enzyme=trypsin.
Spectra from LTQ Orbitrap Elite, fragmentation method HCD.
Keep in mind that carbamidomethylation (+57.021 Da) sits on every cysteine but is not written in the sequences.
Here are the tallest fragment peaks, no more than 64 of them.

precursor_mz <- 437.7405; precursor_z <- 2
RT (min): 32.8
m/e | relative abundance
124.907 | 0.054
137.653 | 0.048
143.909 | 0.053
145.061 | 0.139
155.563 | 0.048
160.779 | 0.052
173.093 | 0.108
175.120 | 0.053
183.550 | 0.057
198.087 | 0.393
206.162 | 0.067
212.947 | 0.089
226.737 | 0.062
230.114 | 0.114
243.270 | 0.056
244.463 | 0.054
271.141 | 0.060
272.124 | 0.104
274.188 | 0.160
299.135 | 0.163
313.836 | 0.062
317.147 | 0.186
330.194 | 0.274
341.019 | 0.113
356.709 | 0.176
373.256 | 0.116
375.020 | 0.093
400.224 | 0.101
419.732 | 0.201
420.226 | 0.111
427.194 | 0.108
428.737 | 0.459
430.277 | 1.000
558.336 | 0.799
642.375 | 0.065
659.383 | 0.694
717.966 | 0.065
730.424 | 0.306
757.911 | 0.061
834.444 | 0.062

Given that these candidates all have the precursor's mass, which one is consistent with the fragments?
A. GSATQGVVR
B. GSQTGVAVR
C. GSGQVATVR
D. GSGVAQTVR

(A)

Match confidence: high
Peak annotations: 175.120 (y1), 274.188 (y2), 373.256 (y3), 430.277 (y4), 558.336 (y5), 659.383 (y6), 330.194 (y6²⁺), 730.424 (y7), 145.061 (b2), 317.147 (b4), 356.709 (y7-H2O²⁺), 400.224 (y8-H2O²⁺), 198.087 (b3-H2O), 299.135 (b4-H2O), 427.194 (b5-H2O), 428.737 (prec-H2O²⁺), 173.093 (int(AT)), 230.114 (int(TQ))